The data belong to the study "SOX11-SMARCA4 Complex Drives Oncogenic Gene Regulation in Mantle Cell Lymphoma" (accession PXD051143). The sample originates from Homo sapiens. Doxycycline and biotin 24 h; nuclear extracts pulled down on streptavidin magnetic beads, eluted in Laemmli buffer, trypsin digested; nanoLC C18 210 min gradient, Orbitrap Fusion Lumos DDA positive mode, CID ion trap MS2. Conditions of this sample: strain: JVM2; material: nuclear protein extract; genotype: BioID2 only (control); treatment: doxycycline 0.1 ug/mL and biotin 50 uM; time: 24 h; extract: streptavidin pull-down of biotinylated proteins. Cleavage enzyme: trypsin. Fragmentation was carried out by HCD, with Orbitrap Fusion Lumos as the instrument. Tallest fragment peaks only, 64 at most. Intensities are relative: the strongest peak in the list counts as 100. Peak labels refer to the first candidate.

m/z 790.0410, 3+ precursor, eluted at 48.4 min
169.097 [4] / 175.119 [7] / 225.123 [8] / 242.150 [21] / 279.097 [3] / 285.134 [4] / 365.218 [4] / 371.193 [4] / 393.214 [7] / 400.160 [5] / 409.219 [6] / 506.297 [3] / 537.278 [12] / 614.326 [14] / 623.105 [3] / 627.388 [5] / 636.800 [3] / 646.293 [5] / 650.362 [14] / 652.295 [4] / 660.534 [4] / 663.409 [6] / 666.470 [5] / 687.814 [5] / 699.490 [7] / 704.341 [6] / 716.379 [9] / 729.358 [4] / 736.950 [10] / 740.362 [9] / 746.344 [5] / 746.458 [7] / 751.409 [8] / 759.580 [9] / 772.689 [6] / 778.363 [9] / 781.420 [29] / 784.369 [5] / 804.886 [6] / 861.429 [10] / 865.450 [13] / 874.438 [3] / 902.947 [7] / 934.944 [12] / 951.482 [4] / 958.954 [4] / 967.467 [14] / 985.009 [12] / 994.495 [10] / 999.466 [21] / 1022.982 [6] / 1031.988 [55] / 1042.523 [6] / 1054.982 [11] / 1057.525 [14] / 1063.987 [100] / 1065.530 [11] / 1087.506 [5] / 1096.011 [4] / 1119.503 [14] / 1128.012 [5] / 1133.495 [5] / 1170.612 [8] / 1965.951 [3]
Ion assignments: {"175.119": "y1 +R", "409.219": "y3 +SF", "537.278": "y4 +Q", "650.362": "y5 +L", "751.409": "y6 +T", "865.450": "y7 +N", "994.495": "y8 +E", "1065.530": "y9 +A", "740.362": "y12^2 +REE", "804.886": "y13^2 +Q[Deamidated]", "861.429": "y14^2 +L", "934.944": "y15^2 +M[Oxidation]", "999.466": "y16^2 +E", "1063.987": "y17^2 +E", "1128.012": "y18^2 +Q", "242.150": "b2 +LQ", "371.193": "b3 +E", "652.295": "b10^2", "687.814": "b11^2 +A", "902.947": "y15-CH4SO^2", "967.467": "y16-CH4SO^2", "1031.988": "y17-CH4SO^2", "1054.982": "y17-H2O^2", "1096.011": "y18-CH4SO^2", "1119.503": "y18-NH3^2", "225.123": "b2-NH3", "784.369": "parent-NH3^3"}
Candidate sequences:
#1 LQEEM[Oxidation]LQ[Deamidated]REEAENTLQSFR, confident, 99%
Molecular formula: C98H158N28O38S | Theoretical neutral mass: 2367.1013 Da | Intensity explained: 61% | Bond coverage: 15 of 18 | Stretches of unproven order: R8-E10, S17-F18